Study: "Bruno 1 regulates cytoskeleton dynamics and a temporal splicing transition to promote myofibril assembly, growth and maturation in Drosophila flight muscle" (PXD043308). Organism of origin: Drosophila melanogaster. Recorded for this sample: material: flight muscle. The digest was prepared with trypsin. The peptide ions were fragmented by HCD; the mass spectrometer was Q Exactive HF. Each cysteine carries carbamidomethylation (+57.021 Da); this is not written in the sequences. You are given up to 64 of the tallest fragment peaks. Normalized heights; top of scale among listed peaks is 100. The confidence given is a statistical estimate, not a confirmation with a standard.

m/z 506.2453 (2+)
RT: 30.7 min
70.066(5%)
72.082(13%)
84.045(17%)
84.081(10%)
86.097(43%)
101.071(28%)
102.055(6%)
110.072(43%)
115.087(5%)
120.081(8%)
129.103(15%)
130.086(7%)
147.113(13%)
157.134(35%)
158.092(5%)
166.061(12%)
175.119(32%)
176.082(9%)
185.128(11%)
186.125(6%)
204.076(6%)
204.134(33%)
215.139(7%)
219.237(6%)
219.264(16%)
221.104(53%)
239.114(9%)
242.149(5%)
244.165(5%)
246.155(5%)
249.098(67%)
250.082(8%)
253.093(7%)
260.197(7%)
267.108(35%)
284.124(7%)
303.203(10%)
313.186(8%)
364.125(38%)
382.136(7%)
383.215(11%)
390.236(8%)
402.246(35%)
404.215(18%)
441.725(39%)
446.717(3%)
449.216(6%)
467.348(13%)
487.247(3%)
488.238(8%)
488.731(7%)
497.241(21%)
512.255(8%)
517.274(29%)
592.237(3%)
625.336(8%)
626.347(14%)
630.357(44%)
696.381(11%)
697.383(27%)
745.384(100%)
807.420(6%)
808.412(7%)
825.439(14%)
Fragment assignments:
175.119 → y1 +R
402.246 → y3 +NL
517.274 → y4 +D
630.357 → y5 +L
745.384 → y6 +D
441.725 → y7 2+ +H
267.108 → b2 +EH
382.136 → b3 +D
158.092 → y1-NH3
249.098 → b2-H2O
364.125 → b3-H2O
592.237 → b5-H2O
102.055 → a1
239.114 → a2
497.241 → precursor-H2O 2+
253.093 → int(HD)
84.045 → E-H2O immonium
86.097 → L/I immonium
110.072 → H immonium
Possible identities:
* EHDLDNLR | near certain, 99%
Modified residues: none
Formula: C41H66N14O16
Calculated mass: 1010.4781 Da
Error: -2.0 ppm
Matched intensity: 52%
Cleavages seen: 6 of 7
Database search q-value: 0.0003
Stretches of unproven order: N6-L7